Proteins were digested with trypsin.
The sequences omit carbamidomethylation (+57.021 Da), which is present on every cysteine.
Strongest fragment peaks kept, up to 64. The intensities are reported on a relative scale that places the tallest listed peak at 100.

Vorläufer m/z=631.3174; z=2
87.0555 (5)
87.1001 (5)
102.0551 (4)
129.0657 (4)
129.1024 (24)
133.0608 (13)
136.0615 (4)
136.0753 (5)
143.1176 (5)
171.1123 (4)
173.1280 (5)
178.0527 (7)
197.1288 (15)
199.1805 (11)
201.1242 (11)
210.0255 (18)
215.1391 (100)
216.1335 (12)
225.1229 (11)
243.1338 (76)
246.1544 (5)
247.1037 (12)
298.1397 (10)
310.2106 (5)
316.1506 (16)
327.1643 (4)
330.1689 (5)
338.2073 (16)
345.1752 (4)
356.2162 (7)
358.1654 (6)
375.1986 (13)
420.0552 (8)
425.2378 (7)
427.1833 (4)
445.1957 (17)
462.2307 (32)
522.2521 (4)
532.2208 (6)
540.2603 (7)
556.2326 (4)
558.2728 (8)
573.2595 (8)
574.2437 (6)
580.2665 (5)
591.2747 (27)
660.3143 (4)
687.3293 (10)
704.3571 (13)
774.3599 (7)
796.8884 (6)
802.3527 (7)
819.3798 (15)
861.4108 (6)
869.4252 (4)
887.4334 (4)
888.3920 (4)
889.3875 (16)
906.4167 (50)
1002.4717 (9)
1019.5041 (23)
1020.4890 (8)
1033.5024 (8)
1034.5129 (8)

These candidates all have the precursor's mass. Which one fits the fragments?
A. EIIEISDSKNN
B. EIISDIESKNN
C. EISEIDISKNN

The peptide is EIISDIESKNN (B).

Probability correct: 99%
Fragment ions: 87.0555 is imm. N, 102.0551 is a1, 133.0608 is y1, 173.1280 is internal IS-CO, 201.1242 is internal IS, 215.1391 is a2, 216.1335 is internal SK, 225.1229 is b2-H2O, 243.1338 is b2, 247.1037 is y2, 298.1397 is internal ISD-H2O, 316.1506 is internal ISD, 327.1643 is internal ESK-H2O, 330.1689 is internal IES, 338.2073 is b3-H2O, 345.1752 is internal ESK, 356.2162 is b3, 375.1986 is y3, 425.2378 is b4-H2O, 445.1957 is internal SDIE, 462.2307 is y4, 558.2728 is b5, 573.2595 is y5-H2O, 574.2437 is y5-NH3, 591.2747 is y5, 687.3293 is y6-NH3, 704.3571 is y6, 802.3527 is y7-NH3, 819.3798 is y7, 869.4252 is b8-H2O, 887.4334 is b8, 889.3875 is y8-NH3, 906.4167 is y8, 1002.4717 is y9-NH3, 1019.5041 is y9